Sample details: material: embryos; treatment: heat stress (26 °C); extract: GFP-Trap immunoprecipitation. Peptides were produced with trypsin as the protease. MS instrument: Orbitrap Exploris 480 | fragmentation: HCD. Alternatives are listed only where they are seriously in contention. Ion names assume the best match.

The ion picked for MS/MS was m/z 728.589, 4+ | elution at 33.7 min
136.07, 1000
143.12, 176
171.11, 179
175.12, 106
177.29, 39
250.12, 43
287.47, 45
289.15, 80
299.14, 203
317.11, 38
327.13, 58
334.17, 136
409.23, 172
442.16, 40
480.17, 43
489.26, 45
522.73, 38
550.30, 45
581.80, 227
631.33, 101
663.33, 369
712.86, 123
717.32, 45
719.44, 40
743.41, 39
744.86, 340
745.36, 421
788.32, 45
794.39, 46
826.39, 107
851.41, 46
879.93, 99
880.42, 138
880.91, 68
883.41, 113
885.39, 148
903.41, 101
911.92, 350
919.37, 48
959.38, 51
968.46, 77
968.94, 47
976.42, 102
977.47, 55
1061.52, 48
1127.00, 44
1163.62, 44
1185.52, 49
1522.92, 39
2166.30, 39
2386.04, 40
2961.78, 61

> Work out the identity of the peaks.
mz,ion
136.07,immonium Y
745.36,y12(2+) M+1
663.33,y11(2+)
911.92,y15(2+)
744.86,y12(2+)
581.80,y10(2+)
299.14,internal-YY-CO
171.11,b2
143.12,a2
409.23,y3
880.42,y15-CH4SO(2+) M+1
334.17,b3
712.86,y12-CH4SO(2+)
883.41,y14(2+)
826.39,y13(2+)
175.12,y1
903.41,y15-NH3(2+)
631.33,y11-CH4SO(2+)
879.93,y15-CH4SO(2+)
968.46,y16(2+)
327.13,internal-YY
959.38,b8-NH3
851.41,y14-CH4SO(2+)
794.39,y13-CH4SO(2+)
489.26,y8(2+)
480.17,internal-YDSN
317.11,internal-DSN

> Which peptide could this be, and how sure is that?
VAYYYDSNIGNYYYGQGHVM[+15.9949]KPHR (secure)

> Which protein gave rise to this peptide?
Histone deacetylase 1 (hda-1, O17695), residues 15 to 38.

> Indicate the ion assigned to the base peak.
At m/z 136.07: immonium Y, corresponding to the immonium ion of tyrosine.

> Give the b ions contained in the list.
b2 and b3.

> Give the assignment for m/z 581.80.
It is y10(2+) at m/z 581.80: the last 10 residues (GQGHVMKPHR), charge 2+.